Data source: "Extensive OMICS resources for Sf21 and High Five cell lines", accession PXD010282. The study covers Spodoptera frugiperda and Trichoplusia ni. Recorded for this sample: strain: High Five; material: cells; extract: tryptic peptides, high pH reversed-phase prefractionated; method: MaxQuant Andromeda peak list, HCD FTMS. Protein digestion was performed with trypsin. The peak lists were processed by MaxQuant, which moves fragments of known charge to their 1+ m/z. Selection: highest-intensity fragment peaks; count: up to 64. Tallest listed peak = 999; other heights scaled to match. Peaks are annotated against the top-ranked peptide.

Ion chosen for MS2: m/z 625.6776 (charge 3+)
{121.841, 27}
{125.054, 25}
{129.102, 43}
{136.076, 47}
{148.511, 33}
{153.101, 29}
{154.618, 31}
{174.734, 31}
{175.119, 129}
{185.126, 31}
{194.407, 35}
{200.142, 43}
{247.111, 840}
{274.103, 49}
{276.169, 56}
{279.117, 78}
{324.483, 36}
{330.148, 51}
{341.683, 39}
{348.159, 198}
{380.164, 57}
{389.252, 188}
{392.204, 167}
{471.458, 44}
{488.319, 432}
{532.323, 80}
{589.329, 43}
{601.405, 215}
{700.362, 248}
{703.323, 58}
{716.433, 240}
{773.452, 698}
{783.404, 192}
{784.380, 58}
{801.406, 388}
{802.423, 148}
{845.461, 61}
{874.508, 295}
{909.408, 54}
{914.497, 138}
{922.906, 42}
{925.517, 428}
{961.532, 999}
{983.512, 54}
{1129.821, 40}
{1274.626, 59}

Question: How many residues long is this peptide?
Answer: Length: 18 residues.

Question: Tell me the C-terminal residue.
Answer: R = arginine.

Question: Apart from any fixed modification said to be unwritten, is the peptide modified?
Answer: No, nothing to report.

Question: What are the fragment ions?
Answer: y1 at 175.119, y2 at 276.169, y3 at 389.252, y4 at 488.319, y5 at 601.405, y6 at 716.433, y7 at 773.452, y8 at 874.508, y9 at 961.532, b2 at 200.142, b7 at 700.362, b8 at 801.406, b9 at 914.497, b13 at 1274.626, b7-H2O++ at 341.683, b8-H2O at 783.404, b8-NH3 at 784.380, b8-H2O++ at 392.204, b10-H2O at 983.512, internal TGD at 274.103

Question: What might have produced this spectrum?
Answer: KAEVGSQTLSTGDIVITR
Chance of being right: 0.99
Competing matches: none

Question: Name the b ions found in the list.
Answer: b2, b7, b8, b9 and b13.

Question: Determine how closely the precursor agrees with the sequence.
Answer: Calc. m/z 625.6776, error 0.0 ppm.

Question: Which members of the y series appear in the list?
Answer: y1, y2, y3, y4, y5, y6, y7, y8 and y9.

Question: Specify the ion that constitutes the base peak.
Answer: Peak m/z 961.532 -> y9: the last 9 residues (STGDIVITR), charge 1+.